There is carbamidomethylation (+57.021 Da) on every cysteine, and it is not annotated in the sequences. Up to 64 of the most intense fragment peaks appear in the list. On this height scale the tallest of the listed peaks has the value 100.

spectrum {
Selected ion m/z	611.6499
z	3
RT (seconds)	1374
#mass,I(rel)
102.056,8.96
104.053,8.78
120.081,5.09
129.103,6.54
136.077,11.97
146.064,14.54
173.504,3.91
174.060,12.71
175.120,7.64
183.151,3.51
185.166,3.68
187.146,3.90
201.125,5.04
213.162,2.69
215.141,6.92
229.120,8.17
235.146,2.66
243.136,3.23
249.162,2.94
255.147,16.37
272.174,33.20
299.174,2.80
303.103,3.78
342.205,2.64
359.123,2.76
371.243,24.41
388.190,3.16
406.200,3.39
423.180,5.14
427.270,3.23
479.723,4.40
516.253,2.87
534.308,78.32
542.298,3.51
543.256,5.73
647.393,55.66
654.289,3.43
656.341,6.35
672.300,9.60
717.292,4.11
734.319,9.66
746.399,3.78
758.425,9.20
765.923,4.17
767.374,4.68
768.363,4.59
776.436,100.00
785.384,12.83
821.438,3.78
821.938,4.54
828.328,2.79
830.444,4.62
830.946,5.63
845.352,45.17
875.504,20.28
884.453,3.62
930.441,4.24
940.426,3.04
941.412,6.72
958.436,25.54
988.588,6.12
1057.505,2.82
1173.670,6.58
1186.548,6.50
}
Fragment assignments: 175.120 is y1, 272.174 is y2, 371.243 is y3, 534.308 is y4, 647.393 is y5, 776.436 is y6, 875.504 is y7, 988.588 is y8, 1173.670 is y10, 765.923 is y13^2, 830.444 is y14^2, 174.060 is b1, 303.103 is b2, 717.292 is b6, 845.352 is b7, 423.180 is b7^2, 958.436 is b8, 479.723 is b8^2, 1057.505 is b9, 1186.548 is b10, 255.147 is y2-17, 758.425 is y6-18, 821.438 is y14-18^2, 821.938 is y14-17^2, 828.328 is b7-17, 940.426 is b8-18, 941.412 is b8-17, 146.064 is a1, 930.441 is a8, 185.166 is LV-28 internal, 201.125 is VE-28 internal, 213.162 is LV internal, 215.141 is EL-28 internal, 229.120 is VE internal, 243.136 is EL internal, 299.174 is GQL internal, 342.205 is LVE internal, 359.123 is END internal, 388.190 is ELY-18 internal, 406.200 is ELY internal, 427.270 is KGQL internal, 102.056 is immonium E, 104.053 is immonium M, 136.077 is immonium Y, 830.946 is y14^2 isotope
Plausible peptides:
1) (+42.01)-MENDKGQLVELYVPR 99%
Modifications: acetylation on the N-terminus
Formula: C80H129N21O26S
Monoisotopic mass: 1831.9138 Da
Share of listed intensity explained: 86%
Order not fixed by the main ion series: N3-K5

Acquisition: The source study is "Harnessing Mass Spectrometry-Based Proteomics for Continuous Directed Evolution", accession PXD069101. organism=Saccharomyces cerevisiae. Freeze-dried yeast cells lysed in SDS buffer with heat and sonication, SP3 trypsin digestion; nanoflow C18 reversed-phase LC (26 min gradient) on Orbitrap Fusion, DDA, label-free (MaxQuant LFQ). Experimental condition: method: nano C18 LC, Orbitrap Fusion DDA, label-free. The protease here was trypsin. Fragmentation | HCD.